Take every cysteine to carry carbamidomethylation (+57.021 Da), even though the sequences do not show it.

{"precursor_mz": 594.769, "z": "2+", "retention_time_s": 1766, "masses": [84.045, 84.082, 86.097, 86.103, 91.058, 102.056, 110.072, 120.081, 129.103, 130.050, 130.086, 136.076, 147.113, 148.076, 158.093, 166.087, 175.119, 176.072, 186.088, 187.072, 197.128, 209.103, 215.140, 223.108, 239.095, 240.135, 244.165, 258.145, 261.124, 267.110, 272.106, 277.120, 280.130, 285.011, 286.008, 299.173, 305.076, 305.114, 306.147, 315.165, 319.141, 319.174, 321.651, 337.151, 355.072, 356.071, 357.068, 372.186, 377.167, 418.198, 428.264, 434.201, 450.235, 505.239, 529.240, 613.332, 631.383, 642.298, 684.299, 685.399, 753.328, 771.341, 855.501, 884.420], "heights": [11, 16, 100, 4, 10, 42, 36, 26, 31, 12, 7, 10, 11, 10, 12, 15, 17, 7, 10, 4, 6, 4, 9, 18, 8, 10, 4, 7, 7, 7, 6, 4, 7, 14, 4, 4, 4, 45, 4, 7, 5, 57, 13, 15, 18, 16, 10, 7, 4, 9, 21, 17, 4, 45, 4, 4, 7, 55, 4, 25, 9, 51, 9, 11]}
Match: [Formyl]-FEIEHADGSR
ID confidence: high
Also possible: -
Modifications: formylation on the N-terminus; Molecular formula: C50H73N15O19; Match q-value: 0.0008; Source protein: Saccharopine dehydrogenase [NADP(+), L-glutamate-forming] (SMACR_02595, A0A8S9A061); Protein's organism: Sordaria macrospora; Residues whose order the peaks leave open: G8-S9
Peak identities: L/I immonium at 86.10, y3 at 319.17, y6 at 642.30, y7 at 771.34, b2 at 305.11, y5 at 505.24, E immonium at 102.06, H immonium at 110.07, F immonium at 120.08, y1 at 175.12, y4 at 434.20, y6++ at 321.65, y1-NH3 at 158.09, E-H2O immonium at 84.05, y8 at 884.42, a1 at 148.08, b3 at 418.20, y7-H2O at 753.33, b1 at 176.07, internal EH at 267.11, b5 at 684.30, internal HA at 209.10, internal AD at 187.07, y7-H2O++ at 377.17, a2 at 277.12

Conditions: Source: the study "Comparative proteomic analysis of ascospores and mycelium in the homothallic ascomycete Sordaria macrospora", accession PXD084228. Species: Sordaria macrospora. The sample was digested using trypsin. The mass spectrometer used was Q Exactive HF, with HCD as the fragmentation method.